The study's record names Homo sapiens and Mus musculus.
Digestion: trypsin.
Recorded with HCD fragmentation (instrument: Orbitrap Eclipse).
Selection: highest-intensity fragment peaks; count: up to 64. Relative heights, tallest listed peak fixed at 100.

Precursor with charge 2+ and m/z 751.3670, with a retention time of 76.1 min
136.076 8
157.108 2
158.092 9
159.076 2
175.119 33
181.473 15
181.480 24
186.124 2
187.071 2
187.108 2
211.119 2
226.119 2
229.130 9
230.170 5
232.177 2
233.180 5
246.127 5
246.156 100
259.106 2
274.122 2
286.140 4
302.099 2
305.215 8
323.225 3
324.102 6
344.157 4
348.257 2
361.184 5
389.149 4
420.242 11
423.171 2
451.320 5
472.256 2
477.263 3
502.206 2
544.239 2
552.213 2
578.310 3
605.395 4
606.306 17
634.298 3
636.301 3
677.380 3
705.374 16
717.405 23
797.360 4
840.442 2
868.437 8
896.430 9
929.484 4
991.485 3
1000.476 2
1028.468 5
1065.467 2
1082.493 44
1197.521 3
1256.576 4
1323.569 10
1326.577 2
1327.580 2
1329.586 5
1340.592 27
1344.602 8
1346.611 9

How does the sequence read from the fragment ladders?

Since the precursor at m/z 751.3670 has charge 2+, its neutral mass is 1500.719 Da.

y ladder (C-terminus first), start = water + proton (19.018):
y1 175.119: +156.101 = R
y2 246.156: +71.037 = A
y3 361.184: +115.028 = D
y5 634.298: +273.114 = possibly C(+57.02) + L/I, or S + W (order not shown)
y6 797.360: +163.062 = Y
y7 896.430: +99.070 = V
y ion 1082.493: +186.063 = possibly W, or A + D, or E + G (order not shown)
Remainder from the last y ion to MH+: 419.23 = D with the terminal +304.21

Here is the b series, read from the N-terminus and starting from a proton (1.007):
b1 420.242: +419.235 = D with the terminal +304.21
b2 477.263: +57.021 = G
b3 606.306: +129.043 = E
b4 705.374: +99.068 = V
b5 868.437: +163.063 = Y
b6 1028.468: +160.031 = C(+57.02)
b8 1256.576: +228.108 = possibly D + L/I, or E + V, or M + P (order not shown)
From: last b ion; to: whole peptide (MH+ - H2O); difference: 227.14 = possibly A + R, or L/I + N, or Q + V (order not shown)

Across the two ladders, b 1028.468 to the complement of y 361.184: 113.08 = L/I

Match: [TMTpro]-DGEVYC[Carbamidomethyl]IDAR, calculated mass 1500.720 Da. Caveat: nothing in these steps tells L from I.

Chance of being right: 0.99
Peak labels: 136.076 is imm Y, 157.108 is y1-H2O, 158.092 is y1-NH3, 159.076 is int GE-CO, 175.119 is y1, 187.071 is int GE, 229.130 is y2-NH3, 246.127 is int C[Carbamidomethyl]I-CO, 246.156 is y2, 274.122 is int C[Carbamidomethyl]I, 286.140 is int GEV, 305.215 is whole tag, 324.102 is int YC[Carbamidomethyl], 344.157 is y3-NH3, 361.184 is y3, 389.149 is int C[Carbamidomethyl]ID, 420.242 is b1, 423.171 is int VYC[Carbamidomethyl], 477.263 is b2, 552.213 is int EVYC[Carbamidomethyl], 578.310 is a3, 606.306 is b3, 634.298 is y5, 677.380 is a4, 705.374 is b4, 797.360 is y6, 840.442 is a5, 868.437 is b5, 896.430 is y7, 1000.476 is a6, 1028.468 is b6, 1065.467 is y9-NH3, 1082.493 is y9, 1256.576 is b8